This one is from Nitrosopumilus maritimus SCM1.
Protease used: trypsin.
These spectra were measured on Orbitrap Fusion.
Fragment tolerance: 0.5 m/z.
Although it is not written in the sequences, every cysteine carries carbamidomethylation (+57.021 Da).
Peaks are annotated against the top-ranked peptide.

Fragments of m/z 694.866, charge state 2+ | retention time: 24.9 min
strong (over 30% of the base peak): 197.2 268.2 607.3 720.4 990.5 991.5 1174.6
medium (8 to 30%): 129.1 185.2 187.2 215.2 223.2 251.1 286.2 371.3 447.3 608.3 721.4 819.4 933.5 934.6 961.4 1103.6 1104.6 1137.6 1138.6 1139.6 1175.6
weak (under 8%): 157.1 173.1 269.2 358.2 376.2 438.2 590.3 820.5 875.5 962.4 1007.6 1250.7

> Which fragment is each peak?
- 376.2: y3 +NDK
- 447.3: y4 +A
- 607.3: y5 +C
- 720.4: y6 +I
- 819.4: y7 +V
- 933.5: y8 +N
- 990.5: y9 +G
- 1103.6: y10 +L
- 1174.6: y11 +A
- 215.2: b2 +LT
- 286.2: b3 +A
- 129.1: y1-H2O
- 358.2: y3-H2O
- 590.3: y5-NH3
- 197.2: b2-H2O
- 268.2: b3-H2O
- 438.2: b5-H2O
- 187.2: a2
- 371.3: a4
- 608.3: y5 M+1
- 721.4: y6 M+1
- 820.5: y7 M+1
- 934.6: y8 M+1
- 991.5: y9 M+1
- 1104.6: y10 M+1
- 1175.6: y11 M+1

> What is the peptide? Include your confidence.
LTALGNVICANDK
Estimated confidence: 99%
Runners-up: none

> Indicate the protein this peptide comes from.
Translation initiation factor 6 (eif6, A9A305), residues 98 to 110.

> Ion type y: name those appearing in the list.
y3, y4, y5, y6, y7, y8, y9, y10 and y11.

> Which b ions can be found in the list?
b2 and b3.

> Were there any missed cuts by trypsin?
No site was missed.